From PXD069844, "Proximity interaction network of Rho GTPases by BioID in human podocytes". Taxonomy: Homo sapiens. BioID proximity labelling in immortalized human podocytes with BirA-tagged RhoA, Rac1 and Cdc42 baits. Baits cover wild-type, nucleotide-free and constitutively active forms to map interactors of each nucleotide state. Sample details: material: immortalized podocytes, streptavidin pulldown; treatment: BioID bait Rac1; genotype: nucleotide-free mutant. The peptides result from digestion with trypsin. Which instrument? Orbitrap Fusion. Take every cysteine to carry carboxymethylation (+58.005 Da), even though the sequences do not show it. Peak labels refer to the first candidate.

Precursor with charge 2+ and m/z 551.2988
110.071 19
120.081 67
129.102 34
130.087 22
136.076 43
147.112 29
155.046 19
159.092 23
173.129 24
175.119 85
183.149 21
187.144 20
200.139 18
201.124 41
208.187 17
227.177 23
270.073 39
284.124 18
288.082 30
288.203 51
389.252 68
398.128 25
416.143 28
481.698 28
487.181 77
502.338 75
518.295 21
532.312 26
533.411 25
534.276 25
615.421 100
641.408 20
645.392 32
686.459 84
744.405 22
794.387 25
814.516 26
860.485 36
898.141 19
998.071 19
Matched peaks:
y1: 175.119
y2: 288.203
y3: 389.252
y4: 502.338
y5: 615.421
y6: 686.459
y7: 814.516
b3: 288.082
b4: 416.143
b5: 487.181
b2-H2O: 155.046
b3-H2O: 270.073
b4-H2O: 398.128
internal II: 227.177
Top hit: [+27.9949]-GSDQAIITLR
Confidence in the match: 0.85
Next best: none of these - 0.15
Mods: formylation on the N-terminus
Theoretical neutral mass: 1100.5826 Da
Error: +0.4 ppm
Protein match: Basigin (BSG, P35613)
Location: 308-317
Organism: Homo sapiens
Observed mass: 1100.583 Da
Order not fixed by the main ion series: G1-D3